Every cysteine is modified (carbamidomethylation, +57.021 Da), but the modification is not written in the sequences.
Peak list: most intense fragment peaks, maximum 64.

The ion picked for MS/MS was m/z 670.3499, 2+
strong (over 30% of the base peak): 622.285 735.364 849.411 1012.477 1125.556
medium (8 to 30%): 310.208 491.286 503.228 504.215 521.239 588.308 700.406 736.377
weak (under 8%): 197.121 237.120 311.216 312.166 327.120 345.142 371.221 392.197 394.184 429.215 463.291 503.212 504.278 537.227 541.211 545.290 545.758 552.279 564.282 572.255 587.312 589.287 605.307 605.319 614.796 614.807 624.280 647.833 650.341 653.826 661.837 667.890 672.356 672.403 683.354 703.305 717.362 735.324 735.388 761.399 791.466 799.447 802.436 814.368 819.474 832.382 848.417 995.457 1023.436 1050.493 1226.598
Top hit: LTLYNLTQDMK (almost certain)
Mods: none
Formula: C59H98N14O19S
Calculated mass: 1338.6853 Da
Mass error: -0.1 ppm
Cleavages seen: 7 of 10
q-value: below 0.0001
Protein match: Glutathione S-transferase LANCL1 (LANCL1, O43813)
Taxon: Homo sapiens
Fragment assignments: 310.208 [b3-H2O], 345.142 [TQD internal], 463.291 [a4], 491.286 [b4], 503.228 [y4-H2O], 504.215 [y4-NH3], 504.278 [LYNL internal], 521.239 [y4], 587.312 [b5-H2O], 588.308 [b5-NH3], 605.319 [b5], 622.285 [y5], 661.837 [p-NH3++], 700.406 [b6-H2O], 717.362 [y6-H2O], 735.364 [y6], 791.466 [a7], 802.436 [b7-NH3], 819.474 [b7], 832.382 [y7-NH3], 849.411 [y7], 995.457 [y8-NH3], 1012.477 [y8], 1125.556 [y9], 1226.598 [y10]

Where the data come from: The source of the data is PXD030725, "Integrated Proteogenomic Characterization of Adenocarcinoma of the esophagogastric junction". Species of origin: Homo sapiens. Sample conditions: material: esophagogastric junction tissue. Proteins were cut into peptides with trypsin. MS used: autoflex.